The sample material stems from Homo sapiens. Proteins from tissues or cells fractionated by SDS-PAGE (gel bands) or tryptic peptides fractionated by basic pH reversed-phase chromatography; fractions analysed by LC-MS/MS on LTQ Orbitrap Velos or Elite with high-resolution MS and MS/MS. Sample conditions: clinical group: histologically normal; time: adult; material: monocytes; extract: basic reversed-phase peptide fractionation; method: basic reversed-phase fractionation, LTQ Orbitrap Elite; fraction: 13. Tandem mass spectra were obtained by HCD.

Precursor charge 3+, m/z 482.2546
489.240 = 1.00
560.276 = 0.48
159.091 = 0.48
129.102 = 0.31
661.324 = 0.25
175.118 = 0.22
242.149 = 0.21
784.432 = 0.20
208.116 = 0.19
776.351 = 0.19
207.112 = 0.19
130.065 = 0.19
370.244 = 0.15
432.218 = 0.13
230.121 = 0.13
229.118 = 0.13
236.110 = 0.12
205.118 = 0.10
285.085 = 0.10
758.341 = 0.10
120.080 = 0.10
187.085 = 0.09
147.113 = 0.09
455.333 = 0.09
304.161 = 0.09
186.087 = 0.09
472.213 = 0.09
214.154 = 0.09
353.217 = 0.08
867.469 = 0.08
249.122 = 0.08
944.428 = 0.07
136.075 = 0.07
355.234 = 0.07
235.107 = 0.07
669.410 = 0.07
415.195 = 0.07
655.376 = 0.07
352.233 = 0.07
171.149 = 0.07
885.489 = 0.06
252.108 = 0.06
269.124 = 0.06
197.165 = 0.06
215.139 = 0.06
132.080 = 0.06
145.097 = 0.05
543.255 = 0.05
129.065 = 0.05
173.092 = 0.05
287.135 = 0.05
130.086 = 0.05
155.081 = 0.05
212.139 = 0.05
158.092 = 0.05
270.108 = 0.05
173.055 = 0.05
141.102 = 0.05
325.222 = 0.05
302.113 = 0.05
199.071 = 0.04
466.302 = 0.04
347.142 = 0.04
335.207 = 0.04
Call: KLQIWDTAGQER
Confidence: medium, 70%
Also possible: KIQLWDTAGQER (very low, 15%); KLQLWDTAGQER (very low, 15%)
Observed mass: 1443.742 Da
Fragment matches for the first candidate: internal AG at 129.07 | internal TA-CO at 145.10 | internal TA-H2O at 155.08 | y1-NH3 at 158.09 | immonium W at 159.09 | internal TA at 173.09 | y1 at 175.12 | internal GQ at 186.09 | internal LQ-CO at 214.15 | internal LQ at 242.15 | y2-NH3 at 287.14 | internal WD at 302.11 | y2 at 304.16 | b5²⁺ at 335.21 | b3-H2O at 352.23 | b3-NH3 at 353.22 | internal LQI at 355.23 | b3 at 370.24 | y3-NH3 at 415.20 | y3 at 432.22 | b4-NH3 at 466.30 | y4-NH3 at 472.21 | y4 at 489.24 | y5-NH3 at 543.26 | y5 at 560.28 | y6 at 661.32 | b5 at 669.41 | y7-H2O at 758.34 | y7 at 776.35 | b6 at 784.43 | b7-H2O at 867.47 | y8-H2O at 944.43